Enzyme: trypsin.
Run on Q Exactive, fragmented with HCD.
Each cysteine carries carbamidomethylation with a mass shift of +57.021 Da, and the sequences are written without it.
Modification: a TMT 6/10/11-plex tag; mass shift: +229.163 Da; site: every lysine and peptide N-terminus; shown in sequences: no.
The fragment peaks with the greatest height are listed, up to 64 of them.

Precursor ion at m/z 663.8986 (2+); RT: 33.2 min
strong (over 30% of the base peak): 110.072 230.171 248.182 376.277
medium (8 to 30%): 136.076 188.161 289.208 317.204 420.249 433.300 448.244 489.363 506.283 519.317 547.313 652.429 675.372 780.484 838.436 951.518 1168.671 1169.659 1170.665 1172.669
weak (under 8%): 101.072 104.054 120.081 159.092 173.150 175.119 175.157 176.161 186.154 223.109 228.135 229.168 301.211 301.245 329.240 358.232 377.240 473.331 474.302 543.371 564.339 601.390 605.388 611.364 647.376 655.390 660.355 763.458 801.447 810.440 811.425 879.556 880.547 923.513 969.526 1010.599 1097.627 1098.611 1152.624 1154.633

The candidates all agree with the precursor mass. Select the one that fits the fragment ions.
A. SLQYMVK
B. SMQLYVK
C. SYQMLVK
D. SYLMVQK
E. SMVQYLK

Choose E, SMVQYLK. Count the b and y ions that match: 4 for A, 6 for B, 4 for C, 4 for D and 12 for E.

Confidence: 99%
Assigned peaks:
- 101.072: immonium Q
- 104.054: immonium M
- 136.076: immonium Y
- 228.135: internal VQ
- 230.171: whole tag
- 289.208: a1
- 317.204: b1
- 376.277: y1
- 420.249: a2
- 448.244: b2
- 489.363: y2
- 519.317: a3
- 547.313: b3
- 647.376: a4
- 652.429: y3
- 655.390: prec-NH3^2+
- 675.372: b4
- 763.458: y4-NH3
- 780.484: y4
- 810.440: a5
- 838.436: b5
- 879.556: y5
- 951.518: b6
- 1010.599: y6